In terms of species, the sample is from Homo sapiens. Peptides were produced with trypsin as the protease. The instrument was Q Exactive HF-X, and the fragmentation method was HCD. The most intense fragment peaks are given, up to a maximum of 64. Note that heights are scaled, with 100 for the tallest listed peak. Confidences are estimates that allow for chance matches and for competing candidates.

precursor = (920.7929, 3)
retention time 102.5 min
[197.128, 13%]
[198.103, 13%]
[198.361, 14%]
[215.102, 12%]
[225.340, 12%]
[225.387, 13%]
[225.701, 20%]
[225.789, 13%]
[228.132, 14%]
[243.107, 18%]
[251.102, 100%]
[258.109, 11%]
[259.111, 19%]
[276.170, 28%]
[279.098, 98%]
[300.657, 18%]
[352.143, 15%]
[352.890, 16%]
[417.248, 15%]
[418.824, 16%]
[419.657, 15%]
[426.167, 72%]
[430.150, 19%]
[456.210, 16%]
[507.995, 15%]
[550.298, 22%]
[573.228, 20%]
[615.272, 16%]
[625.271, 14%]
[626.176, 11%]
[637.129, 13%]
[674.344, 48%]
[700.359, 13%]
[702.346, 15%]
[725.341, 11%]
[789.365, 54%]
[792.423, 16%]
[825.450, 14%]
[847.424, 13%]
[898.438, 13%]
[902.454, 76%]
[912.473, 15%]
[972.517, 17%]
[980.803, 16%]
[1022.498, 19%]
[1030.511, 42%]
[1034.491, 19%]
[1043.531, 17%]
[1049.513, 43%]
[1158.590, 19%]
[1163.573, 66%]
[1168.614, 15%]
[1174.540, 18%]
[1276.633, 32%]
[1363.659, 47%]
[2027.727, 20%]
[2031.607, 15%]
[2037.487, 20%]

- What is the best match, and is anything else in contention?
  #1 DYFFKPPINQFSLNFLDQELER	0.99

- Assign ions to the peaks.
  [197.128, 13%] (none)
[198.103, 13%] (none)
[198.361, 14%] (none)
[215.102, 12%] (none)
[225.340, 12%] (none)
[225.387, 13%] (none)
[225.701, 20%] (none)
[225.789, 13%] (none)
[228.132, 14%] (internal-IN)
[243.107, 18%] (internal-NQ)
[251.102, 100%] (a2)
[258.109, 11%] (internal-QE)
[259.111, 19%] (none)
[276.170, 28%] (internal-FK)
[279.098, 98%] (b2)
[300.657, 18%] (none)
[352.143, 15%] (none)
[352.890, 16%] (none)
[417.248, 15%] (y3)
[418.824, 16%] (none)
[419.657, 15%] (none)
[426.167, 72%] (b3)
[430.150, 19%] (none)
[456.210, 16%] (none)
[507.995, 15%] (none)
[550.298, 22%] (internal-PPINQ)
[573.228, 20%] (b4)
[615.272, 16%] (none)
[625.271, 14%] (none)
[626.176, 11%] (none)
[637.129, 13%] (none)
[674.344, 48%] (y5)
[700.359, 13%] (none)
[702.346, 15%] (none)
[725.341, 11%] (none)
[789.365, 54%] (y6)
[792.423, 16%] (none)
[825.450, 14%] (none)
[847.424, 13%] (b14-H2O 2+)
[898.438, 13%] (none)
[902.454, 76%] (y7)
[912.473, 15%] (none)
[972.517, 17%] (none)
[980.803, 16%] (none)
[1022.498, 19%] (none)
[1030.511, 42%] (y17 2+)
[1034.491, 19%] (none)
[1043.531, 17%] (none)
[1049.513, 43%] (y8)
[1158.590, 19%] (none)
[1163.573, 66%] (y9)
[1168.614, 15%] (none)
[1174.540, 18%] (none)
[1276.633, 32%] (y10)
[1363.659, 47%] (y11)
[2027.727, 20%] (none)
[2031.607, 15%] (none)
[2037.487, 20%] (none)